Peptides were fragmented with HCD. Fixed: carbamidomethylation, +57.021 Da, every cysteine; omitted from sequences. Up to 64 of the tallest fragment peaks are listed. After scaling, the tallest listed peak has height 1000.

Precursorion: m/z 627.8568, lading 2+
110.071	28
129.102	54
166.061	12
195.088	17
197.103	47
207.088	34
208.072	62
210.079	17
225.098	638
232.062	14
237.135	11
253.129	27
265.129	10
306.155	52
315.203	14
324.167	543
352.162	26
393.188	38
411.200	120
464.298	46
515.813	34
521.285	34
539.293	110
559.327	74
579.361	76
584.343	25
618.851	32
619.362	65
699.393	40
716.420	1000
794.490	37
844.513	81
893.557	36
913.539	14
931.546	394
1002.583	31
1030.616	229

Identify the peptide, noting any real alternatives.
  SHVSKPPLRPH, secure, 99%

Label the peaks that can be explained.
mz,ion
110.071,imm. H
197.103,a_2
207.088,b_2-18
225.098,b_2
237.135,internal HV
253.129,y_2
306.155,b_3-18
315.203,internal VSK
324.167,b_3
393.188,b_4-18
411.200,b_4
464.298,internal PPLR
515.813,y_9(2+)
521.285,b_5-18
539.293,b_5
584.343,y_10(2+)
618.851,parent-18(2+)
619.362,y_5
699.393,y_6-17
716.420,y_6
844.513,y_7
913.539,y_8-18
931.546,y_8
1002.583,b_9
1030.616,y_9

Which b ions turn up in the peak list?
b2, b3, b4, b5 and b9.

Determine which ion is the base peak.
The m/z 716.420 peak is y_6, meaning the last 6 residues (PPLRPH), charge 1+.